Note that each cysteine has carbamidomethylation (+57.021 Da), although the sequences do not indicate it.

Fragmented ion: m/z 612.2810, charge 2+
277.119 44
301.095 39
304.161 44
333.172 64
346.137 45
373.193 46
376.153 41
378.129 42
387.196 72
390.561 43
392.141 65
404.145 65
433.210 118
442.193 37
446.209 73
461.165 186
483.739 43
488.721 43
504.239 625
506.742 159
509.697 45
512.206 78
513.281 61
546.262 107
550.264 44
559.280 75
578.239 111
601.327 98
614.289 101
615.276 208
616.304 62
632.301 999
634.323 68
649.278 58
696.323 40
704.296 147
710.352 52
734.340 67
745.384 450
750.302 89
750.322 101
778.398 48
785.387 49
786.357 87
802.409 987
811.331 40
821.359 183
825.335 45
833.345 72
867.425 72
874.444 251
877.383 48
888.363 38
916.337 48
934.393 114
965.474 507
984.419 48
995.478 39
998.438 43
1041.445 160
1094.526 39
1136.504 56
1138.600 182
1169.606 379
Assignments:
- 304.161: y2
- 433.210: y3
- 504.239: y4
- 632.301: y5
- 745.384: y6
- 373.193: y6^2
- 802.409: y7
- 965.474: y8
- 1094.526: y9
- 614.289: y5-H2O
- 615.276: y5-NH3
- 785.387: y7-NH3
- 404.145: b3-H2O
- 461.165: b4-H2O
Ranking:
1) EEYGIQAEER [99%]
PTMs: none | Monoisotopic mass: 1222.5466 Da | Mass error: +0.7 ppm | Share of listed intensity explained: 52% | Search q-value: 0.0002 | From protein: Synemin (SYNM, O15061) | Residues whose order the peaks leave open: E9-R10

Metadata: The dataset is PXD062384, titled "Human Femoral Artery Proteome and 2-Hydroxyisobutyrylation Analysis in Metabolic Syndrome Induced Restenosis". The sample was taken from Homo sapiens. The digesting enzyme was trypsin. Acquisition instrument: timsTOF Pro. Where isotope peaks gave a fragment's charge, it was converted to its singly charged m/z.